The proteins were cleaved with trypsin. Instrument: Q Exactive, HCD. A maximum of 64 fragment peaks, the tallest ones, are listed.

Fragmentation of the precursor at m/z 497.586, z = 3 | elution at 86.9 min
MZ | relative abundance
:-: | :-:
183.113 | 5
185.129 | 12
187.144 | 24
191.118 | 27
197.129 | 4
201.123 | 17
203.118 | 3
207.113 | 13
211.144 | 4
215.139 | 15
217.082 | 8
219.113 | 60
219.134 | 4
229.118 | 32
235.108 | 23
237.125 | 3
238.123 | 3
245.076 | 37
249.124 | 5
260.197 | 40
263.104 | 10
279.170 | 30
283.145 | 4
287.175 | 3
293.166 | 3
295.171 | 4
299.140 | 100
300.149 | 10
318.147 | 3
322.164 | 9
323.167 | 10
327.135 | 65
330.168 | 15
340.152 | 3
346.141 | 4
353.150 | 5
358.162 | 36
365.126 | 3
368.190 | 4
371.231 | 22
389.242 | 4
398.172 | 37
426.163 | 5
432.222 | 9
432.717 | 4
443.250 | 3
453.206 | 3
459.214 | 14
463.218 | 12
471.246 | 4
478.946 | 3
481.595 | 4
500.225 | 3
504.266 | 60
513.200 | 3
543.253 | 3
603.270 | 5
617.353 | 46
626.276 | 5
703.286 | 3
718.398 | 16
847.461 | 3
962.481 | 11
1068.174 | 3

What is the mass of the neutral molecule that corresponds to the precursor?
Take the m/z, subtract 1.00728, multiply what remains by 3, and you get 1489.736 Da.

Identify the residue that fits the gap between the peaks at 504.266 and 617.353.
Delta = 113.087; match: leucine or isoleucine (L/I) (residue mass 113.084).

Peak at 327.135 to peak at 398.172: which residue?
Between the peaks lies a gap of 71.037, matching alanine (A), for which the residue mass is 71.037.

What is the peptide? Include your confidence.
YYAIDFTLDEIK [0.99]

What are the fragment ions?
a2	299.140
b2	327.135
y4	504.266
y5	617.353
y2	260.197
int. DE	245.076
b3	398.172
int. LDE	358.162
int. ID	229.118
int. TL-CO	187.144
int. YA	235.108
y3-H2O	371.231
int. ID-CO	201.123
y6	718.398
int. TL	215.139
int. TLD	330.168
int. YA-CO	207.113
int. AI	185.129
int. YAID	463.218
y8-H2O	962.481
int. DF	263.104
int. DE-CO	217.082
int. FT	249.124
b5	626.276
int. TL-H2O	197.129
int. LDEI	471.246
y3	389.242
y7-H2O	847.461
int. LDE-H2O	340.152

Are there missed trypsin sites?
Missed cleavages: none.

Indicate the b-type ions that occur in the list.
b2, b3 and b5.

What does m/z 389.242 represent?
It is y3 at m/z 389.242: the last 3 residues (EIK), charge 1+.

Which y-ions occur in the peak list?
y2, y3, y4, y5 and y6.